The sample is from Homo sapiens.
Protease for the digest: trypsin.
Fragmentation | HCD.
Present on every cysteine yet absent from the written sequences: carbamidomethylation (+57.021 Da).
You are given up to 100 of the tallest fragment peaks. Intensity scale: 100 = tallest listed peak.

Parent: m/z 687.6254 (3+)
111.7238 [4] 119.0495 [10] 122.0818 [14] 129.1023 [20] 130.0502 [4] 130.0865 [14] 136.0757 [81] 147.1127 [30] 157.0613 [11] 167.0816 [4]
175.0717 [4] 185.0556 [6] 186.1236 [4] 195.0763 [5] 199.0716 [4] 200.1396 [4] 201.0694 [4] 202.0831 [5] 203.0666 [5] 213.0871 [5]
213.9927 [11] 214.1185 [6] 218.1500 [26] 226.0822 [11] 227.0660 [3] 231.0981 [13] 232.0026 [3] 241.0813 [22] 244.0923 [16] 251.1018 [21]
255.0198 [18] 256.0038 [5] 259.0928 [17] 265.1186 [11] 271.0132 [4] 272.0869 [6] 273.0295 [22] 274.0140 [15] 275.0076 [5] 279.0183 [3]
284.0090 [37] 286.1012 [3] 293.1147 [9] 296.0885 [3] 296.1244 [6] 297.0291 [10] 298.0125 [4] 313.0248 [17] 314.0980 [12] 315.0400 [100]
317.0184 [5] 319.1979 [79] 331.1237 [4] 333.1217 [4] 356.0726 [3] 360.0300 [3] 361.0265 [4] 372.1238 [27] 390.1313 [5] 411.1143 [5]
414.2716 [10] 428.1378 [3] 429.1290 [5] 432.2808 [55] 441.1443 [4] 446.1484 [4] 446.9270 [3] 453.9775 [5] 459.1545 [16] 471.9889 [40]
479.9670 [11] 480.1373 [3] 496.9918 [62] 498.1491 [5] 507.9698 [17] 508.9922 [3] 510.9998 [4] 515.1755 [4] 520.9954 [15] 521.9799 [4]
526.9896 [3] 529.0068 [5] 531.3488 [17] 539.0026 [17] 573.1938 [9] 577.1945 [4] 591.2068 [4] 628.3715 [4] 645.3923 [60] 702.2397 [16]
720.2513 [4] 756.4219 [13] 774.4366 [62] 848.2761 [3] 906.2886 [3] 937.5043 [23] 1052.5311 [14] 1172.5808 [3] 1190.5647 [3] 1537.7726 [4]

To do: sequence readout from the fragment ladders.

The neutral mass of the precursor (m/z 687.6254, 3+) is 2059.854 Da.

y ladder from the C-terminus, baseline water + proton = 19.018:
y1 147.1127: +128.0949 = K
y2 218.1500: +71.0373 = A
y3 319.1979: +101.0479 = T
y4 432.2808: +113.0829 = L/I
y5 531.3488: +99.0680 = V
y6 645.3923: +114.0435 = N
y7 774.4366: +129.0443 = E
y8 937.5043: +163.0677 = Y
y9 1052.5311: +115.0268 = D
Intact peptide (MH+) less the final y ion: 1008.33 = a gap, left open

b ions, from the N-terminus, starting at a proton (1.007):
b2 259.0928: +258.0855 = tentatively E + E
b3 390.1313: +131.0385 = M
b5 591.2068: +201.0755 = a gap that may be N + S (this step gives no order)
b6 720.2513: +129.0445 = E

Across the two ladders, b 720.2513 to the complement of y 1052.5311: 289.09 = a gap that may be C(+57.02) + E (this step gives no order)

These steps get as far as <258.0855>M<201.0755>E<289.09>DYENVLTAK, leaving the gaps open. L = Leu or Ile.

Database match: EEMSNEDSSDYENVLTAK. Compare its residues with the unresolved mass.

258.0855 = EE (calculated 258.085)
201.0755 = SN (calculated 201.075)
289.09 = DSS (calculated 289.091)
Its calculated mass is 2059.853 Da, and the precursor gives 2059.854.

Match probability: 0.99
Peak assignments: 129.1023: y(1)-H2O, 130.0865: y(1)-NH3, 136.0757: imm(Y), 147.1127: y(1), 157.0613: SS-H2O internal, 175.0717: SS internal, 185.0556: DS-H2O internal, 186.1236: NV-CO internal, 200.1396: y(2)-H2O, 202.0831: SN internal, 203.0666: DS internal, 214.1185: NV internal, 218.1500: y(2), 226.0822: NE-H2O internal, 231.0981: a(2), 241.0813: b(2)-H2O, 244.0923: NE internal, 259.0928: b(2), 265.1186: YE-CO internal, 293.1147: YE internal, 319.1979: y(3), 331.1237: SNE internal, 333.1217: MSN internal, 372.1238: b(3)-H2O, 390.1313: b(3), 414.2716: y(4)-H2O, 432.2808: y(4), 446.1484: SNED internal, 459.1545: b(4)-H2O, 531.3488: y(5), 573.1938: b(5)-H2O, 591.2068: b(5), 628.3715: y(6)-NH3, 645.3923: y(6), 702.2397: b(6)-H2O, 720.2513: b(6), 756.4219: y(7)-H2O, 774.4366: y(7), 937.5043: y(8), 1052.5311: y(9)